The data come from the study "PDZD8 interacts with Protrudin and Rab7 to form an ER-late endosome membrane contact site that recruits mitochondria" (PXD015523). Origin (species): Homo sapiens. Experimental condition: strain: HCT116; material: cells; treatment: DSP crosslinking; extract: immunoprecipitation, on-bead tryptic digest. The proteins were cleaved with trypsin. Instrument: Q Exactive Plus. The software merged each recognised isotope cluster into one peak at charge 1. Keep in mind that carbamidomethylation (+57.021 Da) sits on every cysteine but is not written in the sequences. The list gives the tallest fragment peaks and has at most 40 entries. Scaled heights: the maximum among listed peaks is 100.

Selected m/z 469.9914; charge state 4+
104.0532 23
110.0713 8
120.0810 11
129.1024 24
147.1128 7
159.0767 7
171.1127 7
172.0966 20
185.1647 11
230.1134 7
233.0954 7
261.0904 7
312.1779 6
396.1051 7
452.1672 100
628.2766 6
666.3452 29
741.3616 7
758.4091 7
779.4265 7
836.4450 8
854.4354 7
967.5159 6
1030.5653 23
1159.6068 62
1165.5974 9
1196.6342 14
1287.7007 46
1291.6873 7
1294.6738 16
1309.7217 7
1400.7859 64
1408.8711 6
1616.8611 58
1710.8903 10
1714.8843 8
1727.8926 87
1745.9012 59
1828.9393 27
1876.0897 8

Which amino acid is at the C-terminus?
Arginine, symbol R.

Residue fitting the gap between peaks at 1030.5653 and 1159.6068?
The gap is 129.0415, which matches glutamate (E), residue mass 129.0426.

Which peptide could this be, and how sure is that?
METDLKEIREEISQR, 0.99

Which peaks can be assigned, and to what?
  1030.57 y8
  1159.61 y9 +E
  1287.70 y10 +K
  1400.79 y11 +L
  758.41 y12++ +D
  1616.86 y13 +T
  1745.90 y14 +E
  261.09 b2 +ME
  1727.89 y14-H2O
  233.10 a2
  104.05 imm M

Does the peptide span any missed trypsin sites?
Missed sites: 2, after K6 and R9.

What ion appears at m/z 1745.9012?
m/z 1745.9012 is labelled y14, which refers to the last 14 residues (ETDLKEIREEISQR), charge 1+.